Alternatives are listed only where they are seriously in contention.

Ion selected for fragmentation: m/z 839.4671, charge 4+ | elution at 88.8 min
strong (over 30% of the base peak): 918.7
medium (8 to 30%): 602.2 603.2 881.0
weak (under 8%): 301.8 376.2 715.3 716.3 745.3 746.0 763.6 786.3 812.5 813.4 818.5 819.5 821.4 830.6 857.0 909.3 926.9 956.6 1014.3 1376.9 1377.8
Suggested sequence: (tmt)-TLSHRNPDVLYPSLNIGSFDLAIPEK(tmt)
Posterior probability: 0.90
PTMs: a TMT 6/10/11-plex tag on the N-terminus and a TMT 6/10/11-plex tag on K26
Formula: C147[13C]8H246N36[15N]2O44
Theoretical neutral mass: 3353.8389 Da
Precursor error: +0.1 ppm
Share of listed intensity explained: 86%
Bonds covered: 3 of 25
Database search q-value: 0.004
Neutral mass: 3353.839 Da
Identified fragments: 602.2 is y3; 603.2 is y3 isotope; 715.3 is y4; 716.3 is y4 isotope; 813.4 is b20-H2O^3; 857.0 is b21^3; 881.0 is b22^3; 918.7 is b23^3

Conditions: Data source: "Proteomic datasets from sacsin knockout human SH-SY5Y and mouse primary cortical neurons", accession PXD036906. Sampled organism(s): Mus musculus. Digestion: trypsin. Note that fragmentation was by CID. MS2 resolution: low (0.5 m/z tolerance).